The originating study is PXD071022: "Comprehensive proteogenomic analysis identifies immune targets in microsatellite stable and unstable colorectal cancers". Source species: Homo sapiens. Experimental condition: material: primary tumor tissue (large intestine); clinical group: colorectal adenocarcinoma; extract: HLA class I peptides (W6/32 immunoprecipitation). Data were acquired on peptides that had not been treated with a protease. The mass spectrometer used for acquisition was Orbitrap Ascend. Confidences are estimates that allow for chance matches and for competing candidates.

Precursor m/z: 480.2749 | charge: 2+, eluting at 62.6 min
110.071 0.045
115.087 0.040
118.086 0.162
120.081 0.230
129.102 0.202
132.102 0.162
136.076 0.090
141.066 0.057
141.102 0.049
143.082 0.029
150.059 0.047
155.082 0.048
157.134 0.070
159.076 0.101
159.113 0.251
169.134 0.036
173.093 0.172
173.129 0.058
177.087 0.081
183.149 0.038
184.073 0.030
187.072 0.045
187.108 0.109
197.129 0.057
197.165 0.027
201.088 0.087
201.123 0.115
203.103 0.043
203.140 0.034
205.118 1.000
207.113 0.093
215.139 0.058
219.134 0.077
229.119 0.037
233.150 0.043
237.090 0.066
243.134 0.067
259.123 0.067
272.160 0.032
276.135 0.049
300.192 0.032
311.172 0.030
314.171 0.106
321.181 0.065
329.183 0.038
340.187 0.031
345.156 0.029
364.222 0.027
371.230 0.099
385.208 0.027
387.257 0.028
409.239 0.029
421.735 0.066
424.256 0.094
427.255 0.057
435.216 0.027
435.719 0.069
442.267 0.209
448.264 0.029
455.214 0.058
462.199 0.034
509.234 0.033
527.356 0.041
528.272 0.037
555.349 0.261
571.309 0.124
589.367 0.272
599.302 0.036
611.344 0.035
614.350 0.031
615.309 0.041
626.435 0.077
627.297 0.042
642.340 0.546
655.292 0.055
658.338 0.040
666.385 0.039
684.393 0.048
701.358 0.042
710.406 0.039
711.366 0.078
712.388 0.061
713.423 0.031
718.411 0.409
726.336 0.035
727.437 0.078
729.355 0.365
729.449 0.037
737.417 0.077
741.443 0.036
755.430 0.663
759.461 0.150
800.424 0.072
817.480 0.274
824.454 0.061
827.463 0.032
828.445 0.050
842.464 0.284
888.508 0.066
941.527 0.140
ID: AEKLEALSV, 0.99
PTMs: none | Elemental formula: C42H74N10O15 | Calculated monoisotopic mass: 958.5335 Da | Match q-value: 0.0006 | Protein match: Ran-specific GTPase-activating protein (RANBP1, P43487) | Position in protein: 181-189 | Taxon: Homo sapiens | Observed mass: 958.535 Da
What each peak is:
mz,ion
118.086,y1
173.093,a2
173.129,internal LS-28
187.108,y2-18
201.088,b2
201.123,internal LS
205.118,y2
215.139,internal LE-28
243.134,internal LE
272.160,internal ALS
300.192,y3-18
311.172,b3-18
314.171,internal LEA
329.183,b3
371.230,y4-18
421.735,b8^2
424.256,b4-18
427.255,internal LEAL
442.267,b4
571.309,b5
614.350,a6
642.340,b6
727.437,a7
737.417,b7-18
755.430,b7
759.461,y7
824.454,b8-18
842.464,b8
888.508,y8